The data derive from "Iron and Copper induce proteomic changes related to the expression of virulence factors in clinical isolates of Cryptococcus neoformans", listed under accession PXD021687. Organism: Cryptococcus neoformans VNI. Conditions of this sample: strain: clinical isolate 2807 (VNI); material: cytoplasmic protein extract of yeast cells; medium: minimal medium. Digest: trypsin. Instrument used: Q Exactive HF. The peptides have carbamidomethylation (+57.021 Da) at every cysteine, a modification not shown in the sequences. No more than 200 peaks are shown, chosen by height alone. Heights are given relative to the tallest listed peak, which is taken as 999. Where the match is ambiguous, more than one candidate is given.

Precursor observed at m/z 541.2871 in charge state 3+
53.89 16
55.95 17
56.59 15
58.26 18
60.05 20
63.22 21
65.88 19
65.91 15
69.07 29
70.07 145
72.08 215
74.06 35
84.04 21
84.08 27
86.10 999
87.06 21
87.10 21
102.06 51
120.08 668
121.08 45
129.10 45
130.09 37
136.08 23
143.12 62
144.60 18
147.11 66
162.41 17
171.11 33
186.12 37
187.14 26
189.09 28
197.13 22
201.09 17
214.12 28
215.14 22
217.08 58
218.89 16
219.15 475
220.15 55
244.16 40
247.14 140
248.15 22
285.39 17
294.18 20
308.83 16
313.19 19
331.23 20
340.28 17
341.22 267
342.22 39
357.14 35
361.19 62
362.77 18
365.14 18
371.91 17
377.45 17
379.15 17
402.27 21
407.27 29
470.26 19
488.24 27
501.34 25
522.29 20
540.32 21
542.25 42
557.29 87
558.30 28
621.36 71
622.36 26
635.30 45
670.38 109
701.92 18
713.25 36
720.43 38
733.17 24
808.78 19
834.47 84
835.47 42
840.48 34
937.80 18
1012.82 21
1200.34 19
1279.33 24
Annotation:
imm. L/I 86.10
imm. F 120.08
y3 341.22
imm. P 70.07
y6 670.38
y5 557.29
y1 147.11
b2 217.08
imm. E 102.06
imm. F+i 121.08
y1-H2O 129.10
b6 635.30
y2 244.16
y3+i 342.22
y1-NH3 130.09
y1^2 74.06
b4-H2O 357.14
y8 840.48
y3^2 171.11
a2 189.09
y5+i 558.30
b5 488.24
imm. K-NH3 84.08
imm. E-H2O 84.04
imm. L/I+i 87.10
imm. S 60.05
y4 470.26
Putative peptide: TDSALFFGILSEPPK
Reliability: secure
Mods: none
Monoisotopic mass: 1620.8399 Da
Bonds covered: 10 of 14
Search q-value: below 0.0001
Species: Cryptococcus neoformans
Apparently also in the isolation window: FVNVVDLFK, charge 2, m/z 540.81; its peaks: b2 247.14, y2 294.18, b3 361.19, y3 407.27, y4 522.29, y5 621.36, y6 720.43, y7 834.47